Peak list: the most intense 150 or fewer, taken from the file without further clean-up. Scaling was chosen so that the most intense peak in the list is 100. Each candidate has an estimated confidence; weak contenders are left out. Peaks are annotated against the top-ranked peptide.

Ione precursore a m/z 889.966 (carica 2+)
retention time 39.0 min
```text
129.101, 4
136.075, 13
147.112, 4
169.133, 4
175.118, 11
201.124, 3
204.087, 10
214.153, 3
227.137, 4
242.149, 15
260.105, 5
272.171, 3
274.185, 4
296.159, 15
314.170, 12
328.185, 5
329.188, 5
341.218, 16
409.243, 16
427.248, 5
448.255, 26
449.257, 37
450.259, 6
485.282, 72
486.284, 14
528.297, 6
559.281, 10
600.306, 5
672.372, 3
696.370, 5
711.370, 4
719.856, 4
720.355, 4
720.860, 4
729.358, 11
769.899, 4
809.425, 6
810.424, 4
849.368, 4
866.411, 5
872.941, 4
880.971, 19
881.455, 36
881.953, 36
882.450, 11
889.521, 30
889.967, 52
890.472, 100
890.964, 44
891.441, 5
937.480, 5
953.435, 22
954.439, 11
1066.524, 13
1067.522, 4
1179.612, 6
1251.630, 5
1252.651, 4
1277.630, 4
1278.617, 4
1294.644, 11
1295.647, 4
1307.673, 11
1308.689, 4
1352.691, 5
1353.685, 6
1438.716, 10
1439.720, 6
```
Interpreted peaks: y1 +R 175.118, y2 +V 274.185, y4 +PN 485.282, y6 +ED 729.358, y7 +H 866.411, y8 +S 953.435, y9 +L 1066.524, y11 +QL 1307.673, y12 +M 1438.716, y12^2 719.856, b2 +QL 242.149, b3 +V 341.218, b5 +MQ 600.306, b10 1179.612, b11 +D 1294.644, y7-NH3 849.368, b6-NH3 696.370, b11-NH3 1277.630, a2 214.153, p-H2O^2 880.971, p-NH3^2 881.455, p^2 889.967, int(LS) 201.124, int(MQ) 260.105, y4+i 486.284, y12^2+i 720.355, y12^2+2i 720.860, p-NH3^2+i 881.953, p-NH3^2+2i 882.450, p^2+i 890.472, y8+i 954.439, y9+i 1067.522, b11+i 1295.647, y12+i 1439.720
Proposed peptide: QLVMQLLSHEDPNVR (confidence 0.99)
Chemical formula: C76H127N23O24S | Intensity explained: 63% | Bond coverage: 12 of 14

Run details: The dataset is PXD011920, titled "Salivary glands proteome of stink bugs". Sample details: material: salivary glands (mature females); extract: soluble protein, trypsin digest. Cleaved with trypsin. The data come from Q Exactive Plus.